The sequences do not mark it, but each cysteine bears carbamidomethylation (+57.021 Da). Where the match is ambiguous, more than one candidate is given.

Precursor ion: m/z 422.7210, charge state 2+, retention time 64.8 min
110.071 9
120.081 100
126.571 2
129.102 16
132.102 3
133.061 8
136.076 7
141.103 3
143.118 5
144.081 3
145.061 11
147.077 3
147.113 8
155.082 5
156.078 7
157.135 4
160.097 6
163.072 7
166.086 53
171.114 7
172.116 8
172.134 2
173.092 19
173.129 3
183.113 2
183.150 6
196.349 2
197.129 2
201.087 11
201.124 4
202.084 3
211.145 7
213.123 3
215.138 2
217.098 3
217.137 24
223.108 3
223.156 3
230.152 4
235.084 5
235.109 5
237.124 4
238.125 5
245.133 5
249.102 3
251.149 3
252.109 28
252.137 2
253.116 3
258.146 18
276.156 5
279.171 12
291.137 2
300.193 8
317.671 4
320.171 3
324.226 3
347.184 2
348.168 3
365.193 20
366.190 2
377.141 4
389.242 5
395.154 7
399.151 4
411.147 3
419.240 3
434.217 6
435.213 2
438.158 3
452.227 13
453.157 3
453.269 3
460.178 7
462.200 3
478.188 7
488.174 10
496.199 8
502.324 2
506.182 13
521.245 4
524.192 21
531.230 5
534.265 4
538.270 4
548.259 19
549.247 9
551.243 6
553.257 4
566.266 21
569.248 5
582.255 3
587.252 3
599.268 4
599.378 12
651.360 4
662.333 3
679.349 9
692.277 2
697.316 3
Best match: NHLSNLF (0.95)
Chemical formula: C38H57N11O11; Matched intensity: 43%; Bond coverage: 5 of 6; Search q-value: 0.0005; Cleavage: one end was not made by the enzyme
Labelled peaks:
mz,ion
166.086,y1
279.171,y2
252.109,b2
365.193,b3
452.227,b4
566.266,b5
679.349,b6
235.084,b2-NH3
347.184,b3-H2O
348.168,b3-NH3
434.217,b4-H2O
548.259,b5-H2O
549.247,b5-NH3
662.333,b6-NH3
538.270,a5
651.360,a6
173.129,internal LS-CO
183.113,internal LS-H2O
201.124,internal LS
223.156,internal HL-CO
251.149,internal HL
110.071,immonium H
120.081,immonium F

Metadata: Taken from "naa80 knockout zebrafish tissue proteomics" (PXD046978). Sample organism: Danio rerio. Zebrafish carrying CRISPR knockout alleles of naa80, the actin N-terminal acetyltransferase, were used to test whether Naa80 acetylates actins in vivo. Skeletal muscle, heart and gut from wild-type, heterozygous and homozygous (two allele) adult fish were analysed by shotgun proteomics to read actin N-terminal acetylation status. Protein cleavage by trypsin. Spectra were acquired by HCD fragmentation; the instrument was Orbitrap Exploris 480.